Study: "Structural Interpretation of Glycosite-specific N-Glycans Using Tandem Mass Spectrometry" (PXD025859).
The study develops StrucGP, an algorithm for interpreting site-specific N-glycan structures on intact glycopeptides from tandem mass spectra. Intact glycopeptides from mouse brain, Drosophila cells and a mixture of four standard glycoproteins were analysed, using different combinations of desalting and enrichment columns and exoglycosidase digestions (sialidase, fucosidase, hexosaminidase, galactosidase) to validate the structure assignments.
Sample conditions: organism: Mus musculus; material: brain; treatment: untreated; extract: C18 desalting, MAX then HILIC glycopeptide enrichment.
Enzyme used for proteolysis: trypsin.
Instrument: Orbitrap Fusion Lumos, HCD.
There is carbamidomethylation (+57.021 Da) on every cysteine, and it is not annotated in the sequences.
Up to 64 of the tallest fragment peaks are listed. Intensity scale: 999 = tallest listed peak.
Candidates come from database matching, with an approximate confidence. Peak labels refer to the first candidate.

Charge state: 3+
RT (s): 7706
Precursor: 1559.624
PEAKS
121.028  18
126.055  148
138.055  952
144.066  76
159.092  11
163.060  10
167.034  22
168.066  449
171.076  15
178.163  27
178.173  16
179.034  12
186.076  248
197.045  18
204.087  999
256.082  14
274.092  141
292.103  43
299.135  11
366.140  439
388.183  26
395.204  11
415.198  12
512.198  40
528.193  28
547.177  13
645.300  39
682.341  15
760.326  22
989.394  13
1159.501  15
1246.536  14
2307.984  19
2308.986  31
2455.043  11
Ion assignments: none
Putative peptide: no reliable match
Measured neutral mass: 4675.850 Da